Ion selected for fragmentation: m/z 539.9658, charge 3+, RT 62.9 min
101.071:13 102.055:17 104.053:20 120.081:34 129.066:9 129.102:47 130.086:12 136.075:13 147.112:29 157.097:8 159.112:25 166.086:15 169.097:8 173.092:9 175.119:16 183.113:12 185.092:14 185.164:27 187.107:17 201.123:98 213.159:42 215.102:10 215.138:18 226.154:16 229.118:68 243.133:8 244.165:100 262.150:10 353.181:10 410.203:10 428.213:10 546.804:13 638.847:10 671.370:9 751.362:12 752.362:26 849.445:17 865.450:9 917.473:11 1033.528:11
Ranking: {"DLLPSPAGPVPSKDPK": "highly likely, 90%"}
Modified residues: none
Elemental formula: C73H120N18O23
Calculated monoisotopic mass: 1616.8774 Da
Bond coverage: 6 of 15
Protein: AF4/FMR2 family member 4 (AFF4, Q9UHB7)
Position in protein: 810-825
Measured neutral mass: 1616.876 Da
Peak labels:
101.071 13 unknown
102.055 17 unknown
104.053 20 unknown
120.081 34 unknown
129.066 9 unknown
129.102 47 y1-H2O
130.086 12 y1-NH3
136.075 13 unknown
147.112 29 y1
157.097 8 unknown
159.112 25 unknown
166.086 15 unknown
169.097 8 unknown
173.092 9 unknown
175.119 16 unknown
183.113 12 unknown
185.092 14 unknown
185.164 27 unknown
187.107 17 unknown
201.123 98 a2
213.159 42 unknown
215.102 10 unknown
215.138 18 unknown
226.154 16 y2-H2O
229.118 68 b2
243.133 8 unknown
244.165 100 y2
262.150 10 unknown
353.181 10 internal PSPA
410.203 10 internal PSPAG
428.213 10 internal PSKD
546.804 13 y11++
638.847 10 y13++
671.370 9 y6
751.362 12 unknown
752.362 26 unknown
849.445 17 unknown
865.450 9 unknown
917.473 11 unknown
1033.528 11 unknown

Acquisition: Sample origin: Homo sapiens. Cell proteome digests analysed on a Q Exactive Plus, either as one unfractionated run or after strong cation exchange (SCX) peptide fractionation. Sample details: method: strong cation exchange fractionation; extract: strong cation exchange peptide fraction; fraction: SCX fraction 3. For digestion, trypsin was used. The technique used to fragment the peptides was HCD.